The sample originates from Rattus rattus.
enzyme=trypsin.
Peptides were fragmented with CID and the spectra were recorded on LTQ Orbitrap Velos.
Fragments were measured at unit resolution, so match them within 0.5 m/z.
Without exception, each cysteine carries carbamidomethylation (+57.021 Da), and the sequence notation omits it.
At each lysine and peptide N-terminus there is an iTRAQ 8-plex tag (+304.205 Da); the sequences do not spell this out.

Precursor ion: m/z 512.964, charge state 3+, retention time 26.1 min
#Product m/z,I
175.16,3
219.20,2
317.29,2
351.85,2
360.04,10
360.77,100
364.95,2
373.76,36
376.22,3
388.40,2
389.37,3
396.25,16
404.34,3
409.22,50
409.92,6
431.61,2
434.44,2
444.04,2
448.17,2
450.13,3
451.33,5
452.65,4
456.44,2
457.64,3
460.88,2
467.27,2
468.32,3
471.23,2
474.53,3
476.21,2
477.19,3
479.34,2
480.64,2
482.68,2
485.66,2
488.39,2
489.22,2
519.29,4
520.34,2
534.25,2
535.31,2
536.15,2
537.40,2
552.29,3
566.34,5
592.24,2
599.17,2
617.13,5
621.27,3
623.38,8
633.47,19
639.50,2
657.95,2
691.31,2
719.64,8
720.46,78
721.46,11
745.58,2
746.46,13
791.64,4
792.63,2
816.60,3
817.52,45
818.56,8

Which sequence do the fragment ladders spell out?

Precursor: m/z 512.964; charge: 3+; neutral mass: 1535.870 Da.

Here is the y series, read from the C-terminus and starting from water plus a proton (19.018):
y1 451.33: +432.31 = K(+304.21)
y2 566.34: +115.01 = D
y3 623.38: +57.04 = G
y4 720.46: +97.08 = P
Subtracting the last y ion from MH+: 816.42 = a gap that this step does not resolve

b series read N-terminus first; origin at a proton (1.007):
b1 376.22: +375.21 = A with the terminal +304.21
b3 633.47: +257.25 = perhaps A + W, or C(+57.02) + P, or E + Q, or R + T (order unknown)
b4 746.46: +112.99 = L/I
b5 817.52: +71.06 = A

Reading, N- to C-terminus: A{257.25}LAPGDK (unresolved stretches are given as masses). Mass does not tell L from I, so L stands for either.

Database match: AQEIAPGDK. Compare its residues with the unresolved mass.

The gap of 257.25 is QE, calculated 257.101.
Peptide mass: 1535.877 Da (calculated).

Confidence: near certain
Ions assigned: {"360.77": "y4^2", "373.76": "b4^2", "376.22": "b1", "396.25": "y5^2", "409.22": "b5^2", "451.33": "y1", "566.34": "y2", "623.38": "y3", "633.47": "b3", "720.46": "y4", "721.46": "y4 iso1", "746.46": "b4", "817.52": "b5", "818.56": "b5 iso1"}